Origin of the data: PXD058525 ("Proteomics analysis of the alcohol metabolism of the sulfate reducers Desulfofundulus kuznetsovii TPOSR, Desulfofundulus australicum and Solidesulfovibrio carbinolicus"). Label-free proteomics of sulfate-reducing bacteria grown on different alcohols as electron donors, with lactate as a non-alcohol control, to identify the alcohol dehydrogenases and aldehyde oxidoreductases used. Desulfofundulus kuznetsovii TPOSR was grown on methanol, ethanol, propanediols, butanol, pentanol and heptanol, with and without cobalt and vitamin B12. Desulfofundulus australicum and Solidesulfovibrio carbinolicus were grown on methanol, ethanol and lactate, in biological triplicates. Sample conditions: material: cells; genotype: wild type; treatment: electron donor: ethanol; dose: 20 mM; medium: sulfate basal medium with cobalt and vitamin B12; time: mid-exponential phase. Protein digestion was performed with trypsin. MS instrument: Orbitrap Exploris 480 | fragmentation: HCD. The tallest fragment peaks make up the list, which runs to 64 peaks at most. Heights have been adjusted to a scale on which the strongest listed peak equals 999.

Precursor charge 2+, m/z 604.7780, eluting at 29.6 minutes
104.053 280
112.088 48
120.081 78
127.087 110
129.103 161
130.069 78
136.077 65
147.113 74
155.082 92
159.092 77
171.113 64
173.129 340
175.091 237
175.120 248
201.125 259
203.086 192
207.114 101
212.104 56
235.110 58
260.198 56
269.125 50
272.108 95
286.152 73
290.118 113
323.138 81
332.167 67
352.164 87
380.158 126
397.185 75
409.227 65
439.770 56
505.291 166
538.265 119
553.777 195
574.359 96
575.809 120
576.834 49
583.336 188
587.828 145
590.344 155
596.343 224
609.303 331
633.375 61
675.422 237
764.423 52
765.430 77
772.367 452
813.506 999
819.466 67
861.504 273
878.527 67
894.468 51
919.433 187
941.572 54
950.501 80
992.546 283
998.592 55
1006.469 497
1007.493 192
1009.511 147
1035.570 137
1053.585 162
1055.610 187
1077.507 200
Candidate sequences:
1. MASFYAEFSR, high
Formula: C55H77N13O16S | Error: +6.8 ppm | Explained intensity: 32% | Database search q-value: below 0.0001 | Residues the ladder does not order: E7-S9
Explained peaks: 104.053 imm M; 112.088 imm R-NH3; 120.081 imm F; 136.077 imm Y; 175.091 a2; 175.120 y1; 203.086 b2; 272.108 b3-H2O; 290.118 b3; 538.265 y4; 609.303 y5; 772.367 y6; 919.433 y7; 1006.469 y8; 1077.507 y9